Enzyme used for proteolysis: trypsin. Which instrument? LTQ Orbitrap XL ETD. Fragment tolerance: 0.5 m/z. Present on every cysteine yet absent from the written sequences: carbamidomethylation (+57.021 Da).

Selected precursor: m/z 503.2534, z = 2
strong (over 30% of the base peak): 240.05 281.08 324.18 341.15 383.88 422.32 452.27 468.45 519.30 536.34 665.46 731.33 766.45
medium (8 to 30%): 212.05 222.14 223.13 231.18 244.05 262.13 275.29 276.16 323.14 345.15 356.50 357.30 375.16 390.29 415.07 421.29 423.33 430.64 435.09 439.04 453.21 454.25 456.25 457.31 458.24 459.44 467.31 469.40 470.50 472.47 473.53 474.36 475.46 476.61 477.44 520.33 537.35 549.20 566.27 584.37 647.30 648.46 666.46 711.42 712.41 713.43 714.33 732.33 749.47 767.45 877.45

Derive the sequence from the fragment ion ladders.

The precursor ion (m/z 503.2534, charge 2+) has a neutral mass of 1004.492 Da.

We read the y series from the C-terminus, starting from water plus a proton (19.018):
y2 275.29: +256.27 = maybe K/Q + K/Q
y3 422.32: +147.03 = F
y4 536.34: +114.02 = N
y5 665.46: +129.12 = E
y6 766.45: +100.99 = T
Spacing between the final y ion and MH+: 239.05 = an unread stretch

Starting from a proton (1.007), the b series reads from the N-terminus:
b? 240.05: +239.04 = an unread stretch
b? 341.15: +101.10 = T
b? 731.33: +390.18 = an unread stretch
Spacing between the final b ion and MH+ minus water: 256.16 = maybe K/Q + K/Q

Together the steps give (239.04 Da)TENF(256.27 Da), with each open stretch written as its mass.

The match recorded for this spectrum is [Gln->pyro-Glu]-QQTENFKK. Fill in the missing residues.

[Gln->pyro-Glu]-QQ accounts for the 239.04 gap (calc. 239.091).
KK accounts for the 256.27 gap (calc. 256.190).
Total: 1004.493 Da calculated, 1004.492 Da from the precursor.

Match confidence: confident, 99%
Interpreted peaks: y2 +KK at 275.29, y3 +F at 422.32, y4 +N at 536.34, y5 +E at 665.46, y6 +T at 766.45, y6 2+ at 383.88, b2 +[Gln->pyro-Glu]-QQ at 240.05, b3 +T at 341.15, b6 +ENF at 731.33, y7-NH3 at 877.45, b2-H2O at 222.14, b2-NH3 at 223.13, b3-H2O at 323.14, b3-NH3 at 324.18, b5-H2O at 566.27, a2 at 212.05, y3 13C at 423.33, y4 13C at 537.35, y5 13C at 666.46, b6 13C at 732.33, y6 13C at 767.45